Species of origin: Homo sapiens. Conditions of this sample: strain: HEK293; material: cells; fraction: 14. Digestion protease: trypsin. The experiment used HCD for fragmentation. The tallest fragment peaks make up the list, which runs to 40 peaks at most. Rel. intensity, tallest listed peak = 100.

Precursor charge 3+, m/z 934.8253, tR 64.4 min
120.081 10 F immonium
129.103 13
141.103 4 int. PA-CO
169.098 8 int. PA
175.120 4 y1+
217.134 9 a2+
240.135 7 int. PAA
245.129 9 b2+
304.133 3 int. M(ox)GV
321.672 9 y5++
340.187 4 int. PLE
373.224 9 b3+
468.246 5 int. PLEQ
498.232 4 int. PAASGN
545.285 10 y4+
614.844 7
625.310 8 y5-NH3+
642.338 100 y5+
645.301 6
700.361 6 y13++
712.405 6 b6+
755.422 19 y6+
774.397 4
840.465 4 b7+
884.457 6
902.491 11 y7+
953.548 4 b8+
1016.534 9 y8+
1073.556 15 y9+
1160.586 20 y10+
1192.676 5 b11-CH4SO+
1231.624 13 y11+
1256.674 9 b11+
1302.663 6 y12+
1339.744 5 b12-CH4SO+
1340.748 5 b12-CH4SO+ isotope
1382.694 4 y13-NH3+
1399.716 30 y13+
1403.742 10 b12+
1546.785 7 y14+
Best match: PFKPLEQLM(ox)GVFPAASGNFLPPSWR (99%)
PTMs: oxidation on M9 | Error: +6.3 ppm | Organism: Homo sapiens | Observed mass: 2801.454 Da | Residues the ladder does not order: P1-F2, P4-E6, M9-V11, P22-W24